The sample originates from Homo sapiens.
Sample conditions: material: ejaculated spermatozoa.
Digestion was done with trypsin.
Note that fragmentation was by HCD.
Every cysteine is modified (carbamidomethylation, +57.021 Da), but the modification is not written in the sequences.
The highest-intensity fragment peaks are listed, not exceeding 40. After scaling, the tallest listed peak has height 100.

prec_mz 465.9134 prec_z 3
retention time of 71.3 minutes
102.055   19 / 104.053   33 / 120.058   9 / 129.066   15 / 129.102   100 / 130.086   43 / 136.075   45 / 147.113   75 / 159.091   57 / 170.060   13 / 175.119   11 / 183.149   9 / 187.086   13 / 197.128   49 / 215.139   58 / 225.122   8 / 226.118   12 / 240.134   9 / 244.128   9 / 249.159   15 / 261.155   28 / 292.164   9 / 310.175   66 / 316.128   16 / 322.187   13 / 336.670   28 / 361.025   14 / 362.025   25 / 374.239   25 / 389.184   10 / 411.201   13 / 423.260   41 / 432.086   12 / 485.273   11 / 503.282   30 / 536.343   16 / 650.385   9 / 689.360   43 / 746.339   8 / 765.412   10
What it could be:
1. MKELEDNLLYK (confidence 99%)
Formula: C62H102N14O20S
Precursor error: +4.9 ppm
Intensity explained: 47%
Bonds covered: 7 of 10
Organism: Homo sapiens
Neutral mass: 1394.718 Da
Order not shown by the fragments: M1-E3, L4-E5
Interpreted peaks: 102.055 is immonium E; 104.053 is immonium M; 129.102 is y1-H2O+; 130.086 is y1-NH3+; 136.075 is immonium Y; 147.113 is y1+; 292.164 is y2-H2O+; 310.175 is y2+; 389.184 is b3+; 423.260 is y3+; 536.343 is y4+; 650.385 is y5+; 746.339 is b6+; 765.412 is y6+